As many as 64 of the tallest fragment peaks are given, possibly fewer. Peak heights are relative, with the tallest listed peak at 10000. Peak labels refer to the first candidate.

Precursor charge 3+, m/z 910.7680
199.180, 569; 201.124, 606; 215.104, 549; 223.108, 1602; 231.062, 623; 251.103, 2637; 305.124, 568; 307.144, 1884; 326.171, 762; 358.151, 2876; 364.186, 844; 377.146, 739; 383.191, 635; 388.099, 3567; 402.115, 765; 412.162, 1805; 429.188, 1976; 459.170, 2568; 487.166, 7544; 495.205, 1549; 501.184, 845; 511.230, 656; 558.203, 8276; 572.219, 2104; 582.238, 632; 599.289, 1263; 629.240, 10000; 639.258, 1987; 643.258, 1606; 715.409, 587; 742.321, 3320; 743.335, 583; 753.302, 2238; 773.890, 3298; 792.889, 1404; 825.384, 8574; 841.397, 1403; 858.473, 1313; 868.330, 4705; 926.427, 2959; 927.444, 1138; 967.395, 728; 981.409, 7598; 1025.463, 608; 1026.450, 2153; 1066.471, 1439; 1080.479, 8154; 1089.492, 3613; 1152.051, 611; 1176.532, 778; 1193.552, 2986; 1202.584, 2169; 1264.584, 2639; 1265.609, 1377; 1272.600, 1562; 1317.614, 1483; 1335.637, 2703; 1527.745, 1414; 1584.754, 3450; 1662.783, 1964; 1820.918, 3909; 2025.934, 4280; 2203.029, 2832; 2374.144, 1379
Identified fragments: 599.29 y5 | 825.38 y7 +PE | 926.43 y8 +T | 1089.49 y9 +Y | 1202.58 y10 +L | 1317.61 y11 +D | 1527.75 y13 +PL | 1584.75 y14 +G | 792.89 y14²⁺ | 2203.03 y19 | 358.15 b3 +GNW | 429.19 b4 +A | 412.16 b4-NH3 | 511.23 b5-NH3 | 326.17 int PLD | 377.15 int FND | 383.19 int GPLD
Interpretation: GNWAVFNDLEGPLDLYTPEGHETR
How sure: 90%
Calculated monoisotopic mass: 2729.2722 Da | Matched intensity: 25% | Cleavages seen: 11 of 23 | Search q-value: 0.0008 | Taxon: Nematostella vectensis | Measured neutral mass: 2729.282 Da

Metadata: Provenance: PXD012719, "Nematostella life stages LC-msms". This sample is of Nematostella vectensis origin. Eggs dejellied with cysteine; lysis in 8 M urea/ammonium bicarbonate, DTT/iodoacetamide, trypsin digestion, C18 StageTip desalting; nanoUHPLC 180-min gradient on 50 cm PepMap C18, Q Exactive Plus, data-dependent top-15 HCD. The sample was digested using trypsin. Peaks come from MaxQuant's processed lists, in which most multiply charged fragments are given as 1+.